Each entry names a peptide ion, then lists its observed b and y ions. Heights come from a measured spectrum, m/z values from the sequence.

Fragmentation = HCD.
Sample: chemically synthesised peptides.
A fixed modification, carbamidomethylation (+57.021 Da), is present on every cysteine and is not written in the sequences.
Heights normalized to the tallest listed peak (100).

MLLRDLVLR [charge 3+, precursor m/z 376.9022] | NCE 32
1. 629.3439 | 5 b5
2. 615.3824 | 21 y5
3. 500.3555 | 22 y4
4. 499.3295 | 100 y8^2
5. 442.7874 | 80 y7^2
6. 387.2714 | 11 y3
7. 386.2454 | 7 y6^2
8. 288.2030 | 16 y2
9. 245.1318 | 2 b2
10. 175.1190 | 41 y1

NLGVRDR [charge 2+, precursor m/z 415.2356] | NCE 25
1. 655.3522 | 99 b6
2. 602.3369 | 28 y5
3. 545.3154 | 3 y4
4. 540.3253 | 3 b5
5. 446.2470 | 2 y3
6. 358.2141 | 28 y6^2
7. 301.6721 | 14 y5^2
8. 290.1459 | 9 y2
9. 285.1557 | 7 b3
10. 228.1343 | 31 b2
11. 175.1190 | 100 y1

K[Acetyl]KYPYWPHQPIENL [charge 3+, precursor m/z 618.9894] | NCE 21
1. 1270.6367 | 2 b9
2. 947.4945 | 5 y8
3. 908.4665 | 6 b6
4. 862.4332 | 90 b13^2
5. 805.4117 | 100 b12^2
6. 740.8904 | 72 b11^2
7. 722.3872 | 6 b5
8. 684.3484 | 6 b10^2
9. 635.8220 | 11 b9^2
10. 474.2509 | 3 y8^2
11. 462.2711 | 4 b3
12. 454.7369 | 12 b6^2
13. 375.1874 | 5 y3
14. 299.2078 | 4 b2
15. 246.1448 | 20 y2
16. 132.1019 | 13 y1

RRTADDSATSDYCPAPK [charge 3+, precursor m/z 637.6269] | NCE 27
1. 1311.5521 | 6 y12
2. 1196.5253 | 25 y11
3. 834.3575 | 100 b15^2
4. 750.3126 | 38 b13^2
5. 735.3494 | 12 y6
6. 670.2973 | 19 b12^2
7. 588.7656 | 56 b11^2
8. 412.2554 | 12 y4
9. 358.1777 | 81 b6^2
10. 300.6642 | 38 b5^2
11. 244.1656 | 100 y2

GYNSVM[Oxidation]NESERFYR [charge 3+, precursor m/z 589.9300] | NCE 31
1. 857.4265 | 1 y6
2. 774.3490 | 100 y12^2
3. 717.3275 | 68 y11^2
4. 673.8115 | 41 y10^2
5. 641.3518 | 3 y4
6. 624.2773 | 67 y9^2
7. 550.7596 | 22 y8^2
8. 493.7382 | 3 y7^2
9. 485.2507 | 3 y3
10. 429.2169 | 8 y6^2
11. 422.1670 | 4 b4
12. 338.1823 | 2 y2
13. 335.1350 | 7 b3
14. 321.1795 | 3 y4^2
15. 221.0921 | 28 b2
16. 175.1190 | 11 y1

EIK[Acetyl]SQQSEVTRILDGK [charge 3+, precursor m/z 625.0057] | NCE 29
1. 1245.6797 | 2 y11
2. 1117.6212 | 7 y10
3. 901.5466 | 3 y8
4. 815.9416 | 32 y14^2
5. 802.4781 | 5 y7
6. 730.8888 | 100 y13^2
7. 687.3728 | 14 y12^2
8. 623.3435 | 19 y11^2
9. 559.3142 | 10 y10^2
10. 515.7982 | 2 y9^2
11. 451.2769 | 2 y8^2
12. 432.2453 | 2 y4
13. 413.2395 | 2 b3
14. 319.1612 | 7 y3
15. 243.1339 | 6 b2
16. 204.1343 | 34 y2
17. 147.1128 | 7 y1

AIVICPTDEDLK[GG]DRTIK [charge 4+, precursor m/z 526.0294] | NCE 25
1. 909.4567 | 5 y14^2
2. 852.9147 | 65 y13^2
3. 772.8994 | 100 y12^2
4. 724.3730 | 15 y11^2
5. 673.8492 | 39 y10^2
6. 639.6630 | 8 y15^3
7. 616.3357 | 10 y9^2
8. 606.6403 | 6 y14^3
9. 568.9456 | 36 y13^3
10. 557.3116 | 2 b5
11. 551.8144 | 8 y8^2
12. 517.3456 | 3 y4
13. 515.6020 | 14 y12^3
14. 494.3009 | 4 y7^2
15. 397.2809 | 5 b4
16. 284.1969 | 10 b3
17. 185.1284 | 31 b2
18. 147.1128 | 5 y1

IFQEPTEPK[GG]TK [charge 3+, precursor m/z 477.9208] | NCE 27
1. 1043.5367 | 4 y8
2. 914.4942 | 18 y7
3. 845.4039 | 2 b7
4. 817.4414 | 5 y6
5. 716.3937 | 14 y5
6. 659.8355 | 4 y10^2
7. 615.3137 | 4 b5
8. 587.3511 | 100 y4
9. 586.3013 | 2 y9^2
10. 518.2609 | 27 b4
11. 490.2984 | 6 y3
12. 457.7507 | 12 y7^2
13. 389.2183 | 9 b3
14. 294.1792 | 45 y4^2
15. 261.1598 | 9 b2
16. 248.1605 | 5 y2
17. 147.1128 | 6 y1

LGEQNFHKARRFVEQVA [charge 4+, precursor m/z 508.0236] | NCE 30
1. 920.9819 | 15 b15^2
2. 865.4659 | 34 y14^2
3. 856.9526 | 14 b14^2
4. 801.4366 | 18 y13^2
5. 744.4152 | 7 y12^2
6. 670.8809 | 9 y11^2
7. 647.3465 | 9 b16^3
8. 639.3344 | 99 y16^3
9. 620.3272 | 10 y15^3
10. 614.3237 | 100 b15^3
11. 602.3515 | 6 y10^2
12. 577.3130 | 35 y14^3
13. 571.6375 | 26 b14^3
14. 538.3040 | 3 y9^2
15. 534.6268 | 2 y13^3
16. 317.1819 | 1 y3
17. 300.1554 | 3 b3
18. 189.1234 | 11 y2
19. 171.1128 | 14 b2

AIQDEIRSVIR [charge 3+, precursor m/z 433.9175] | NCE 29
1. 614.8541 | 6 y10^2
2. 558.3120 | 100 y9^2
3. 494.2827 | 19 y8^2
4. 474.3035 | 3 y4
5. 436.7693 | 13 y7^2
6. 372.2480 | 8 y6^2
7. 315.7059 | 2 y5^2
8. 288.2030 | 1 y2
9. 185.1284 | 6 b2
10. 175.1190 | 8 y1

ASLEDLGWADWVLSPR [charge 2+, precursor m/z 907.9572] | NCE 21
1. 1543.7540 | 13 y13
2. 1456.7107 | 19 b13
3. 1414.7114 | 13 y12
4. 1343.6266 | 12 b12
5. 1299.6844 | 11 y11
6. 1244.5582 | 8 b11
7. 1186.6003 | 71 y10
8. 1129.5789 | 32 y9
9. 1058.4789 | 8 b10
10. 943.4996 | 69 y8
11. 872.4387 | 49 y15^2
12. 828.9227 | 8 y14^2
13. 772.3806 | 6 y13^2
14. 757.4355 | 16 y6
15. 686.3356 | 20 b7
16. 650.3458 | 1 y11^2
17. 629.3141 | 30 b6
18. 571.3562 | 24 y5
19. 516.2300 | 19 b5
20. 472.2878 | 35 y4
21. 401.2031 | 11 b4
22. 359.2037 | 100 y3
23. 272.1717 | 58 y2
24. 175.1190 | 2 y1

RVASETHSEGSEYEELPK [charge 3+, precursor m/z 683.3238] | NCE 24
1. 1267.5688 | 18 y11
2. 1180.5369 | 12 y10
3. 1051.4943 | 31 y9
4. 994.4728 | 8 y8
5. 902.9028 | 67 b16^2
6. 846.3608 | 100 b15^2
7. 781.8395 | 39 b14^2
8. 753.3414 | 58 y13^2
9. 717.3182 | 11 b13^2
10. 644.3362 | 22 b6
11. 635.7866 | 28 b12^2
12. 543.2885 | 43 b5
13. 527.7493 | 19 b10^2
14. 499.2385 | 44 b9^2
15. 434.7172 | 57 b8^2
16. 391.2012 | 48 b7^2
17. 357.2496 | 6 y3
18. 244.1656 | 89 y2
19. 147.1128 | 5 y1

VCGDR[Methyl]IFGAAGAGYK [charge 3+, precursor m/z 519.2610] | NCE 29
1. 990.4825 | 1 b9
2. 841.4203 | 3 y9
3. 728.8537 | 100 y14^2
4. 715.3556 | 2 b6
5. 694.3519 | 9 y8
6. 648.8384 | 79 y13^2
7. 637.3304 | 2 y7
8. 620.3276 | 2 y12^2
9. 602.2715 | 1 b5
10. 566.2933 | 5 y6
11. 562.8142 | 6 y11^2
12. 495.2562 | 5 y5
13. 438.2347 | 1 y4
14. 367.1976 | 4 y3
15. 310.1761 | 3 y2
16. 301.6394 | 1 b5^2
17. 260.1064 | 6 b2
18. 147.1128 | 5 y1

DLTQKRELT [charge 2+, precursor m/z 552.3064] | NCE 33
1. 984.5472 | 3 b8
2. 875.4945 | 69 y7
3. 871.4632 | 6 b7
4. 774.4468 | 47 y6
5. 742.4206 | 3 b6
6. 646.3882 | 52 y5
7. 518.2933 | 32 y4
8. 494.7929 | 54 y8^2
9. 492.7773 | 33 b8^2
10. 458.2245 | 1 b4
11. 438.2509 | 100 y7^2
12. 436.2352 | 22 b7^2
13. 387.7271 | 14 y6^2
14. 371.7140 | 3 b6^2
15. 330.1660 | 17 b3
16. 233.1496 | 8 y2
17. 229.1183 | 60 b2
18. 120.0655 | 15 y1